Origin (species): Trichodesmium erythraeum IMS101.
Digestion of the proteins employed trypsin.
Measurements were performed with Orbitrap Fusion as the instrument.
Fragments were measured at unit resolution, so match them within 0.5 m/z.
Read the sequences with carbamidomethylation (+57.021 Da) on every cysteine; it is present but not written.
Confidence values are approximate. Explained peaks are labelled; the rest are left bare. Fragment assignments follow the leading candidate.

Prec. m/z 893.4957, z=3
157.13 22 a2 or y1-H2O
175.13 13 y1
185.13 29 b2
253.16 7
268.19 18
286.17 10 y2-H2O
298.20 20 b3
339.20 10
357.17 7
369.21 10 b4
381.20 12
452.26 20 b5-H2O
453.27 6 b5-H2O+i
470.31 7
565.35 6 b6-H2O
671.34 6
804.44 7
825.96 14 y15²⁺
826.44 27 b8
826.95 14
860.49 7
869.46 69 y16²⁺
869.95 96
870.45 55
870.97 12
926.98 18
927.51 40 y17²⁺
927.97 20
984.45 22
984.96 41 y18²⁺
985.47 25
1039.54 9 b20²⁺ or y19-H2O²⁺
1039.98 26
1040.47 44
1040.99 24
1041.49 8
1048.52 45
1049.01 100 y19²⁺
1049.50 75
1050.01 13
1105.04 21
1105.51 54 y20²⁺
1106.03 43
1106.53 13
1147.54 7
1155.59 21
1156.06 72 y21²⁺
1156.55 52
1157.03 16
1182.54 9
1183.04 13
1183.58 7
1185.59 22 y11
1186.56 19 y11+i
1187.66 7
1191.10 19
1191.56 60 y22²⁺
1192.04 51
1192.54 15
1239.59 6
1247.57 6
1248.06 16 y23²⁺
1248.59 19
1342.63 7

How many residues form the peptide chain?
Length: 25 residues.

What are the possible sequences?
AIIATIQDDSPVLRPEVATSLALER
P(correct): 0.99
Next best: -

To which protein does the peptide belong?
Peptidase M16C associated (Tery_1179, Q116N7), residues 894 to 918.

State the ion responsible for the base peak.
Ion y19²⁺ is the peak at m/z 1049.01: the last 19 residues (QDDSPVLRPEVATSLALER), charge 2+.

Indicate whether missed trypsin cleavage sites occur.
Zero missed sites.